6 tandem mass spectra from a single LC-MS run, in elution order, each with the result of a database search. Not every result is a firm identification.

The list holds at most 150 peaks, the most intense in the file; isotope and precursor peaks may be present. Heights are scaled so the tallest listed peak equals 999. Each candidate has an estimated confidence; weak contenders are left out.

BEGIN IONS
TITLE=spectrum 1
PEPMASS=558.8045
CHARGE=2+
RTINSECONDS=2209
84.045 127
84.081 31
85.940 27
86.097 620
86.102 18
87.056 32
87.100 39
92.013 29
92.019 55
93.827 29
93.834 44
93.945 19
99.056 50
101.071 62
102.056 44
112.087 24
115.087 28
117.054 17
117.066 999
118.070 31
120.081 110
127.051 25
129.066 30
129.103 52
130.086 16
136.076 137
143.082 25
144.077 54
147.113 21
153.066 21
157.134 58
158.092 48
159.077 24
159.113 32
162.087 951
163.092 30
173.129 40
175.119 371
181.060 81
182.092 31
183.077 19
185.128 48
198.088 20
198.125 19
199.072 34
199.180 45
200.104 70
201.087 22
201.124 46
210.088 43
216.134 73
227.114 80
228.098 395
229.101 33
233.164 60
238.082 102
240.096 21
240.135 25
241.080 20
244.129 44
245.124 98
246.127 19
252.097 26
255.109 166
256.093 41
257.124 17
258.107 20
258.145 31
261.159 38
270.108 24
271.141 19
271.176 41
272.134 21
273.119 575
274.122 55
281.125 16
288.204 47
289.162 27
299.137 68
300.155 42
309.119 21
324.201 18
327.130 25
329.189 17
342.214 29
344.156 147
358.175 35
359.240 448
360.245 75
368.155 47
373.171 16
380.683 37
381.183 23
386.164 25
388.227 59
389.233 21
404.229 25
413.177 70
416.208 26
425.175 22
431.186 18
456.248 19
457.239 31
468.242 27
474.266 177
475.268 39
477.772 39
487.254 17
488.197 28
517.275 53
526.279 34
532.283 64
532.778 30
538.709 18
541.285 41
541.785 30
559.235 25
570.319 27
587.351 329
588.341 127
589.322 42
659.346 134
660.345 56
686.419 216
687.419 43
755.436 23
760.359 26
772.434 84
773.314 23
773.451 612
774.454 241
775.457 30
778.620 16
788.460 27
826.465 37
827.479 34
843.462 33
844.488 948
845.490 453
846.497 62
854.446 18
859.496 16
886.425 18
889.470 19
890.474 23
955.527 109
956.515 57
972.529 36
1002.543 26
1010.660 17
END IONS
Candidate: [Carbamidomethyl]-SQASVLDAIR
ID confidence: likely
Runners-up: none
Assigned peaks: 84.045 imm Q-NH3; 86.097 imm L/I; 87.100 imm L/I M+1; 101.071 imm Q; 112.087 imm R-NH3; 117.066 a1; 118.070 a1 M+1; 157.134 int AI-CO; 158.092 y1-NH3; 159.077 int AS; 175.119 y1; 185.128 int AI; 200.104 int QA; 240.135 int ASV-H2O; 245.124 a2; 246.127 a2 M+1; 255.109 b2-H2O; 256.093 b2-NH3; 258.145 int ASV; 271.176 y2-NH3; 273.119 b2; 274.122 b2 M+1; 288.204 y2; 300.155 int LDA; 327.130 b3-NH3; 342.214 y3-NH3; 344.156 b3; 359.240 y3; 360.245 y3 M+1; 413.177 b4-H2O; 431.186 b4; 457.239 y4-NH3; 474.266 y4; 475.268 y4 M+1; 477.772 y9-H2O²⁺; 570.319 y5-NH3; 587.351 y5; 686.419 y6; 687.419 y6 M+1; 755.436 y7-H2O; 773.451 y7; 774.454 y7 M+1; 775.457 y7 M+2; 844.488 y8; 845.490 y8 M+1; 846.497 y8 M+2; 955.527 y9-NH3

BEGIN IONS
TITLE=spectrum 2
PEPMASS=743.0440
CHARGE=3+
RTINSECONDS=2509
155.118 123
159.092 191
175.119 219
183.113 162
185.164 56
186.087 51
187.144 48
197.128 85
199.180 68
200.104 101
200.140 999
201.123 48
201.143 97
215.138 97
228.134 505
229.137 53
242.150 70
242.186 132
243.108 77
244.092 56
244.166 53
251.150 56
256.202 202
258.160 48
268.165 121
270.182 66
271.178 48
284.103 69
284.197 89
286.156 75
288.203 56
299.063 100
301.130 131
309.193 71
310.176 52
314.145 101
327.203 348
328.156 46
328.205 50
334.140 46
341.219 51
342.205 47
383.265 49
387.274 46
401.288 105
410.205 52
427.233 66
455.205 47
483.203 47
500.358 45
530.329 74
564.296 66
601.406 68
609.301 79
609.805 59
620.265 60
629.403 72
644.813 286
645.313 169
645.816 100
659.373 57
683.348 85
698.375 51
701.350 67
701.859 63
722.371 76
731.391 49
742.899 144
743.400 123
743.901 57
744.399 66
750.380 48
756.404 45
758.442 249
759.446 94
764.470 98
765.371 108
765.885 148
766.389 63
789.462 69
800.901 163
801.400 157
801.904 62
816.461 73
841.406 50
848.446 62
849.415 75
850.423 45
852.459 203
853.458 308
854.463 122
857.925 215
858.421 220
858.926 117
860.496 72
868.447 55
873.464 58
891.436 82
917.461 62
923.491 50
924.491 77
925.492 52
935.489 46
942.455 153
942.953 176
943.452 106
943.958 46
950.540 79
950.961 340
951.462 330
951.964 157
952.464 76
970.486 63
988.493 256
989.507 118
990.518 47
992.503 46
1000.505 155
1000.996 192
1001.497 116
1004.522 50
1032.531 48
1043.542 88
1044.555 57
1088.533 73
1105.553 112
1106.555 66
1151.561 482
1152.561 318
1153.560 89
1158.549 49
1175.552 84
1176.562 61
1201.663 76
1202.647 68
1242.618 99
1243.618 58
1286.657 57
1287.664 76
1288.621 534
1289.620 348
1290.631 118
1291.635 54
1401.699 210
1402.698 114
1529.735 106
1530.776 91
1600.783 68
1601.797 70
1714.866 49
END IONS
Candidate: NLVWNAGALHYS[Formyl]DEVEIIR
ID confidence: probable
Runners-up: none
Modified residues: formylation on S12
Elemental formula: C100H151N27O31
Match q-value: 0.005
Assigned peaks: 159.092 imm W; 175.119 y1; 186.087 int NA; 200.104 int AGA; 200.140 a2; 201.143 a2 M+1; 228.134 b2; 229.137 b2 M+1; 242.150 int GAL; 243.108 int NAG; 251.150 int LH; 258.160 int VW-CO; 271.178 y2-NH3; 286.156 int VW; 288.203 y2; 301.130 int WN; 309.193 b3-H2O; 310.176 b3-NH3; 314.145 int NAGA; 327.203 b3; 328.205 b3 M+1; 342.205 int VEI; 401.288 y3; 530.329 y4; 629.403 y5; 644.813 y10²⁺; 645.313 y10²⁺ M+1; 645.816 y10²⁺ M+2; 701.350 y11²⁺; 758.442 y6; 759.446 y6 M+1; 765.371 y13²⁺; 800.901 y14²⁺; 801.400 y14²⁺ M+1; 801.904 y14²⁺ M+2; 849.415 b15²⁺; 857.925 y15²⁺; 858.421 y15²⁺ M+1; 858.926 y15²⁺ M+2; 873.464 y7; 942.455 y16-NH3²⁺; 942.953 y16-NH3²⁺ M+1; 943.452 y16-NH3²⁺ M+2; 943.958 y16-NH3²⁺ M+3; 950.961 y16²⁺; 951.462 y16²⁺ M+1; 951.964 y16²⁺ M+2; 952.464 y16²⁺ M+3; 970.486 y8-H2O; 988.493 y8; 1000.505 y17²⁺; 1151.561 y9; 1152.561 y9 M+1; 1153.560 y9 M+2; 1288.621 y10; 1289.620 y10 M+1; 1290.631 y10 M+2; 1291.635 y10 M+3; 1401.699 y11; 1402.698 y11 M+1; 1600.783 y14; 1601.797 y14 M+1; 1714.866 y15

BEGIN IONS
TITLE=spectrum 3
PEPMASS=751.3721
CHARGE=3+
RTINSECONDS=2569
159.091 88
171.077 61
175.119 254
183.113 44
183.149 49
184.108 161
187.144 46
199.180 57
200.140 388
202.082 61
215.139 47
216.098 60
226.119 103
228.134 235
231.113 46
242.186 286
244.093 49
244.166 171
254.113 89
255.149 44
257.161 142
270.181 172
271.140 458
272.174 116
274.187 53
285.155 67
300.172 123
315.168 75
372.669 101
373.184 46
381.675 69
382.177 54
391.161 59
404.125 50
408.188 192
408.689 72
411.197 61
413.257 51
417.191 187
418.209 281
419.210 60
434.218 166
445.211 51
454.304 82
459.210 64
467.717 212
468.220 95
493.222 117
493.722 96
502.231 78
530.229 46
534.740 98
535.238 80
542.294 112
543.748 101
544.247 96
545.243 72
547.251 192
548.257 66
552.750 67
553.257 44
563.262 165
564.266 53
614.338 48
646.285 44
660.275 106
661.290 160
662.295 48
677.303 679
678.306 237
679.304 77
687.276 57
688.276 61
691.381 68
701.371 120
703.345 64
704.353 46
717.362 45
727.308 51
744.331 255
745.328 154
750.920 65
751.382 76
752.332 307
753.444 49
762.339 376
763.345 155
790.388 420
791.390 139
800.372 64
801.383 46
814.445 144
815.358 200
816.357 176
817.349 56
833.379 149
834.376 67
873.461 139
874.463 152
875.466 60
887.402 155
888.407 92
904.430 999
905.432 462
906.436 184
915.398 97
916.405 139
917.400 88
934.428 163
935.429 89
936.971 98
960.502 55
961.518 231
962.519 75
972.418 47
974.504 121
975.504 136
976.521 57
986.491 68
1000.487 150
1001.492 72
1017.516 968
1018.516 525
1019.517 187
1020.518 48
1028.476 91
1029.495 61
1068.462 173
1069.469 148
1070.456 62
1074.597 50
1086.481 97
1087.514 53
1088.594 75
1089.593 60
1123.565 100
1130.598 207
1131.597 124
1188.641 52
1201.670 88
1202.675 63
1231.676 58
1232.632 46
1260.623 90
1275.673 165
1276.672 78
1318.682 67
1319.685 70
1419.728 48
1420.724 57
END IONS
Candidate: [Carbamidomethyl]-VNFENTATSTILNINEC[Carbamidomethyl]VR
ID confidence: likely
Runners-up: none
Assigned peaks: 175.119 y1; 187.144 int TI-CO; 200.140 int LN-CO; 215.139 int TI; 216.098 int NT; 228.134 int LN; 244.093 int EN; 254.113 b2-NH3; 257.161 y2-NH3; 271.140 b2; 274.187 y2; 391.161 int NFE; 404.125 int NEC[Carbamidomethyl]; 417.191 y3-NH3; 418.209 b3; 419.210 b3 M+1; 434.218 y3; 454.304 int ILNI; 530.229 b4-NH3; 547.251 b4; 548.257 b4 M+1; 563.262 y4; 564.266 y4 M+1; 660.275 y5-NH3; 661.290 b5; 662.295 b5 M+1; 677.303 y5; 678.306 y5 M+1; 679.304 y5 M+2; 744.331 b6-H2O; 745.328 b6-H2O M+1; 762.339 b6; 763.345 b6 M+1; 790.388 y6; 791.390 y6 M+1; 833.379 b7; 834.376 b7 M+1; 887.402 y7-NH3; 888.407 y7-NH3 M+1; 904.430 y7; 905.432 y7 M+1; 906.436 a8; 934.428 b8; 935.429 b8 M+1; 1000.487 y8-NH3; 1001.492 y8-NH3 M+1; 1017.516 y8; 1018.516 y8 M+1; 1019.517 y8 M+2; 1020.518 y8 M+3; 1130.598 y9; 1131.597 y9 M+1; 1318.682 y11; 1319.685 y11 M+1; 1419.728 y12; 1420.724 y12 M+1

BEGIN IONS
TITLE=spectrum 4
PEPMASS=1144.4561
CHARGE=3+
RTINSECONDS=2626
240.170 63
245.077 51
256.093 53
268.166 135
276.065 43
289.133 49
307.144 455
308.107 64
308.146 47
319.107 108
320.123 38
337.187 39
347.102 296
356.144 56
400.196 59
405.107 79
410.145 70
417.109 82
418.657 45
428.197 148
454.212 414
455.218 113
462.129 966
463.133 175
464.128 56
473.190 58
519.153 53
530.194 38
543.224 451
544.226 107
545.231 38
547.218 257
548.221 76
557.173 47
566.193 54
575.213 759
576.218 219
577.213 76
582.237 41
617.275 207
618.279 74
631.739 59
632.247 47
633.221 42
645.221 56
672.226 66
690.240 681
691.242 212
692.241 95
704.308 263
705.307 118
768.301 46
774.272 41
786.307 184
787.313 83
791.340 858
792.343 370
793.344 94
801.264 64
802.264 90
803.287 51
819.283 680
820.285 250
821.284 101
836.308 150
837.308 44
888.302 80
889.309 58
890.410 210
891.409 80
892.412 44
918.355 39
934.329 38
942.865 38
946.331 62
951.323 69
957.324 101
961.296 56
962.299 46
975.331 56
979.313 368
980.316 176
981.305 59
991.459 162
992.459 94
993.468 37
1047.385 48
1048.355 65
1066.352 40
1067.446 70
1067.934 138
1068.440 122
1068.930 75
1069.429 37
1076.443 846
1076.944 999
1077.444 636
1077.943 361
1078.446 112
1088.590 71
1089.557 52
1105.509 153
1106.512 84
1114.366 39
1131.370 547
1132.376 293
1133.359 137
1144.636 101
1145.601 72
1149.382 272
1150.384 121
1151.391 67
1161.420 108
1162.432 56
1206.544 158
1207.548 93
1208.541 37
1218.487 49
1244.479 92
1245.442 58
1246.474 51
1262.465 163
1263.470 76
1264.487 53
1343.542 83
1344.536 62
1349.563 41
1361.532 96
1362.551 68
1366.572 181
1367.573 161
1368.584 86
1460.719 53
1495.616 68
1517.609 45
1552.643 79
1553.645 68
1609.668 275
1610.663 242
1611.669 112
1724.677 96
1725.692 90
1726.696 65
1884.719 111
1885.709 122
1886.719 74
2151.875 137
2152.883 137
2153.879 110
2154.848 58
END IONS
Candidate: [Carbamidomethyl]-C[Carbamidomethyl]EDIDEC[Carbamidomethyl]STIPGIC[Carbamidomethyl]DGGEC[Carbamidomethyl]TNTVSSYFC[Carbamidomethyl]K
ID confidence: likely
Runners-up: none
Assigned peaks: 245.077 int ED; 268.166 int IPG; 276.065 int C[Carbamidomethyl]D; 289.133 y2-H2O; 307.144 y2; 308.107 int FC[Carbamidomethyl]; 308.146 y2 M+1; 319.107 a2; 347.102 b2; 405.107 int DEC[Carbamidomethyl]; 428.197 int PGIC[Carbamidomethyl]; 454.212 y3; 455.218 y3 M+1; 462.129 b3; 463.133 b3 M+1; 473.190 int EDID; 543.224 int PGIC[Carbamidomethyl]D; 544.226 int PGIC[Carbamidomethyl]D M+1; 545.231 int PGIC[Carbamidomethyl]D M+2; 547.218 a4; 548.221 a4 M+1; 575.213 b4; 576.218 b4 M+1; 617.275 y4; 618.279 y4 M+1; 672.226 b5-H2O; 690.240 b5; 691.242 b5 M+1; 692.241 b5 M+2; 704.308 y5; 705.307 y5 M+1; 791.340 y6; 792.343 y6 M+1; 793.344 y6 M+2; 801.264 b6-H2O; 819.283 b6; 820.285 b6 M+1; 821.284 b6 M+2; 890.410 y7; 891.409 y7 M+1; 892.412 y7 M+2; 942.865 y16²⁺; 951.323 a7; 961.296 b7-H2O; 962.299 b7-H2O M+1; 979.313 b7; 980.316 b7 M+1; 991.459 y8; 992.459 y8 M+1; 993.468 y8 M+2; 1066.352 b8; 1067.446 y19-H2O²⁺; 1067.934 y19-NH3²⁺; 1068.440 y19-NH3²⁺ M+1; 1076.443 y19²⁺; 1076.944 y19²⁺ M+1; 1077.444 y19²⁺ M+2; 1077.943 y19²⁺ M+3; 1149.382 b9-H2O; 1150.384 b9-H2O M+1; 1151.391 b9-H2O M+2; 1206.544 y10; 1207.548 y10 M+1; 1208.541 y10 M+2; 1262.465 b10-H2O; 1263.470 b10-H2O M+1; 1349.563 y11-NH3; 1366.572 y11; 1367.573 y11 M+1; 1368.584 y11 M+2; 1495.616 y12; 1552.643 y13; 1553.645 y13 M+1; 1609.668 y14; 1610.663 y14 M+1; 1611.669 y14 M+2; 1724.677 y15; 1725.692 y15 M+1; 1726.696 y15 M+2; 1884.719 y16; 1885.709 y16 M+1; 1886.719 y16 M+2; 2151.875 y19; 2152.883 y19 M+1; 2153.879 y19 M+2

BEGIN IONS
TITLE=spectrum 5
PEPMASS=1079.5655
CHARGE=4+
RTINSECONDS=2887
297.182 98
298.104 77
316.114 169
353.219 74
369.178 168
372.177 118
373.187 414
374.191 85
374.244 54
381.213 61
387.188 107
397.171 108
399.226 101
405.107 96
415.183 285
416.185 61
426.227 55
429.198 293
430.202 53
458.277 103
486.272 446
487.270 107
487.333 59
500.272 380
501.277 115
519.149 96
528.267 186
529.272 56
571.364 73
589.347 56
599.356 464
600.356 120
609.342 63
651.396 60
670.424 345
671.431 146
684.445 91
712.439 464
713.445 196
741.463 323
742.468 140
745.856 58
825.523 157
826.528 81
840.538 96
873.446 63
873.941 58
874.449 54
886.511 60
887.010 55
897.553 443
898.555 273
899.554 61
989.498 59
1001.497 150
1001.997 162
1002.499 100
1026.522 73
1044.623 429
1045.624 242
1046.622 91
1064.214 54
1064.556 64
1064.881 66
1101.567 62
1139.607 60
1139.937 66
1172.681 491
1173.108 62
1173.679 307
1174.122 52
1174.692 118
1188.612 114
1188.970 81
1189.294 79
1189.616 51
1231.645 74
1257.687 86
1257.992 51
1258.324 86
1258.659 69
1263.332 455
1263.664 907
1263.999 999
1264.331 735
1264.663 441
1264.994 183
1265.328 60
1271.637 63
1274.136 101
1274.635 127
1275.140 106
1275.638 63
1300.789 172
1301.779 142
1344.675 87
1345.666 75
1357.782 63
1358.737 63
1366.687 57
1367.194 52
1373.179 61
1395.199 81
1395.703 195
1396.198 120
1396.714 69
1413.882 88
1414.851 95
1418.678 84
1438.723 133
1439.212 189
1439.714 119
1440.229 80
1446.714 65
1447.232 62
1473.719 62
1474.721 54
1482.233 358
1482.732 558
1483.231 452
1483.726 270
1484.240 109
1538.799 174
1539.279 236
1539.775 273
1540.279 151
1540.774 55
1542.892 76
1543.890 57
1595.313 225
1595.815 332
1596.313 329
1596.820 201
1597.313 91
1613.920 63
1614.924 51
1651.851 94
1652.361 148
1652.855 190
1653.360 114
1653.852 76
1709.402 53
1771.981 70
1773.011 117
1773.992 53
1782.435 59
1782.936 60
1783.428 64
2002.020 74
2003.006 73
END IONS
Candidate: IEEGVPQFLILISSGK[Carbamidomethyl]SDDEVDDSAAELKQFGVAPLTIAR
ID confidence: likely
Runners-up: IEEGVPQFLILISSGKSD[Carbamidomethyl]DEVDDSAAELKQFGVAPLTIAR [unlikely]
Assigned peaks, taking the likeliest candidate: 298.104 int EEG-H2O; 316.114 int EEG; 372.177 b3; 373.187 int PQF; 374.191 int PQF M+1; 374.244 int FLI; 415.183 int EEGV; 416.185 int EEGV M+1; 429.198 b4; 430.202 b4 M+1; 486.272 int PQFL; 500.272 a5; 501.277 a5 M+1; 528.267 b5; 529.272 b5 M+1; 599.356 int PQFLI; 600.356 int PQFLI M+1; 670.424 y6; 671.431 y6 M+1; 712.439 int PQFLIL; 713.445 int PQFLIL M+1; 741.463 y7; 742.468 y7 M+1; 840.538 y8; 886.511 y17²⁺; 887.010 y17²⁺ M+1; 897.553 y9; 898.555 y9 M+1; 899.554 y9 M+2; 1044.623 y10; 1045.624 y10 M+1; 1046.622 y10 M+2; 1101.567 y31³⁺; 1172.681 y11; 1173.108 y22²⁺; 1173.679 y11 M+1; 1174.692 y11 M+2; 1263.332 y35³⁺; 1263.664 y35³⁺ M+1; 1263.999 y35³⁺ M+2; 1264.331 y35³⁺ M+3; 1274.136 y24²⁺; 1274.635 y24²⁺ M+1; 1275.140 y24²⁺ M+2; 1275.638 y24²⁺ M+3; 1300.789 y12; 1366.687 y25²⁺; 1367.194 y25²⁺ M+1; 1395.199 y26²⁺; 1395.703 y26²⁺ M+1; 1396.198 y26²⁺ M+2; 1413.882 y13; 1438.723 y27²⁺; 1473.719 y28-NH3²⁺; 1482.233 y28²⁺; 1482.732 y28²⁺ M+1; 1483.231 y28²⁺ M+2; 1483.726 y28²⁺ M+3; 1538.799 y29²⁺; 1542.892 y14; 1543.890 y14 M+1; 1595.313 y30²⁺; 1595.815 y30²⁺ M+1; 1596.313 y30²⁺ M+2; 1596.820 y30²⁺ M+3; 1613.920 y15; 1614.924 y15 M+1; 1651.851 y31²⁺; 1652.361 y31²⁺ M+1; 1652.855 y31²⁺ M+2; 1653.360 y31²⁺ M+3; 1771.981 y17

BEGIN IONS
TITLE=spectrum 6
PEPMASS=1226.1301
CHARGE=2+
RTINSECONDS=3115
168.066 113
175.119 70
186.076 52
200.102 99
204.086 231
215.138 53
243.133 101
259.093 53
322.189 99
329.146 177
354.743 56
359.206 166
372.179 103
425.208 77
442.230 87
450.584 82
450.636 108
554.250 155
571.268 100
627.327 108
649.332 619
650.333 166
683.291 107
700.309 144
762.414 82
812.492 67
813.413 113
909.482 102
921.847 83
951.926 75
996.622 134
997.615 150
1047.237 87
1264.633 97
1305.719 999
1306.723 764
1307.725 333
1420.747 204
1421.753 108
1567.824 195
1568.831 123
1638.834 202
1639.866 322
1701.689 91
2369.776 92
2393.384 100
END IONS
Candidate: QAELEEIAFDPSLVFIPTEFR
ID confidence: confident
Runners-up: none
Modified residues: none
Elemental formula: C114H171N25O35
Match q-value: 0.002
Assigned peaks: 175.119 y1; 200.102 b2; 215.138 int EL-CO; 243.133 int EL; 259.093 int EE; 322.189 y2; 329.146 b3; 372.179 int ELE; 425.208 b4-NH3; 442.230 b4; 554.250 b5-NH3; 571.268 b5; 649.332 y5; 650.333 y5 M+1; 683.291 b6-NH3; 700.309 b6; 762.414 y6; 909.482 y7; 1305.719 y11; 1306.723 y11 M+1; 1307.725 y11 M+2; 1420.747 y12; 1421.753 y12 M+1; 1567.824 y13; 1568.831 y13 M+1; 1638.834 y14

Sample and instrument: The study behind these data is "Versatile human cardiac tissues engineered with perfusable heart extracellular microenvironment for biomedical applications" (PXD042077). Sample from Sus scrofa domesticus. Decellularized porcine heart extracellular matrix (HEM) hydrogel, used as a scaffold for engineered human cardiac tissues, was profiled by bottom-up proteomics. The design tests reproducibility across production batches from one donor (A#1–A#3) and across different donor hearts (A, B, C). Recorded for this sample: material: decellularized heart extracellular matrix hydrogel. Enzyme: trypsin. Spectra from Q Exactive HF, fragmentation method HCD.